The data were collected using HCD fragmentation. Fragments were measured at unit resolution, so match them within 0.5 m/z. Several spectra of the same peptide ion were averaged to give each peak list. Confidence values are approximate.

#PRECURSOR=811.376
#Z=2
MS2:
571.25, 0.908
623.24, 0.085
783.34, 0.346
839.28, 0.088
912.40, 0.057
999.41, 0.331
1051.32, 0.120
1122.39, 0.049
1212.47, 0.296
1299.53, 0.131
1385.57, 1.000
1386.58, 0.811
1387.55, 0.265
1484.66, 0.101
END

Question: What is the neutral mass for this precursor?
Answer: Mass (neutral) 1620.737 Da, computed as (m/z − 1.00728) × 2.

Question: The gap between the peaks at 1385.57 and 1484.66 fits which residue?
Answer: The two peaks differ by 99.09; this matches valine (V), residue mass 99.07.

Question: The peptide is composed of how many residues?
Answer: 15 residues.

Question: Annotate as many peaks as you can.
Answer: y5 (571.25) | y7 +PD (783.34) | y8 +E (912.40) | y9 +S (999.41) | y13 (1385.57) | y14 +V (1484.66) | b6 (623.24) | b8 +SE (839.28) | b10 +PD (1051.32) | b11 +A (1122.39) | y13 M+1 (1386.58)

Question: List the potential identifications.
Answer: HVSSPDSEPDAPEVR
Estimated probability: 0.99